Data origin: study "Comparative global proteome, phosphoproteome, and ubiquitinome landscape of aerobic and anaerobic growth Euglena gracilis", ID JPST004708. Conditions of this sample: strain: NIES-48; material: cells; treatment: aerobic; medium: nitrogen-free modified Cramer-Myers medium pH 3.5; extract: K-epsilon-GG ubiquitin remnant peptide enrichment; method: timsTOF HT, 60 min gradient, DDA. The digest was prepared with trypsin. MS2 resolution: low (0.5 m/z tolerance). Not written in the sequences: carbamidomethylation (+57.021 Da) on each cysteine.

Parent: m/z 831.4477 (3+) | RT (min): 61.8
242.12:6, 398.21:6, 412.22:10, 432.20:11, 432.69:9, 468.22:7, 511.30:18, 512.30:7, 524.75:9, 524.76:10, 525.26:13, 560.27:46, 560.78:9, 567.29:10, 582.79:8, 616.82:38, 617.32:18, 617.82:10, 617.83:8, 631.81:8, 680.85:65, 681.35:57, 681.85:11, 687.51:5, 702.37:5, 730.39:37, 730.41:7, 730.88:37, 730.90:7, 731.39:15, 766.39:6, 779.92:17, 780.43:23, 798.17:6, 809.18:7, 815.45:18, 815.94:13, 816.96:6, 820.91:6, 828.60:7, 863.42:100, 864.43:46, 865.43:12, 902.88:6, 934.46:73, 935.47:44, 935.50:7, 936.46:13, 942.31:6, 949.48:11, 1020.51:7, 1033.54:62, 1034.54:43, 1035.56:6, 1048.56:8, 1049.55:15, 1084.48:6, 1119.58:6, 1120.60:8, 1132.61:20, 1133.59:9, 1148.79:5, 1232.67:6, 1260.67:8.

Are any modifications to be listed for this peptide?
No, none.

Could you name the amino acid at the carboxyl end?
It is arginine (R).

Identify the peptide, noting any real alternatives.
VDFNRFAVVALQVVAPLEYWR (confidence 0.99)

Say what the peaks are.
766.39 = y5; 863.42 = y6 +P; 432.20 = y6²⁺; 934.46 = y7 +A; 1033.54 = y8 +V; 1132.61 = y9 +V; 1260.67 = y10 +Q; 687.51 = y11²⁺ +L; 949.48 = b8; 1048.56 = b9 +V; 525.26 = b9²⁺; 1119.58 = b10 +A; 560.27 = b10²⁺; 1232.67 = b11 +L; 616.82 = b11²⁺; 680.85 = b12²⁺ +Q; 730.39 = b13²⁺ +V; 780.43 = b14²⁺ +V; 815.45 = b15²⁺ +A; 1020.51 = a9; 864.43 = y6 M+1; 935.47 = y7 M+1; 1034.54 = y8 M+1; 1133.59 = y9 M+1

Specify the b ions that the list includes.
b8, b9, b10, b11, b12, b13, b14 and b15.

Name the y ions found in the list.
y5, y6, y7, y8, y9, y10 and y11.

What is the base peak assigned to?
The peak at m/z 863.42 is y6: the last 6 residues (PLEYWR), charge 1+.

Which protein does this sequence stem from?
Light-harvesting complex I LH38 proteins (P08976), residues 445 to 465; it is shared, with other genes numbering 3.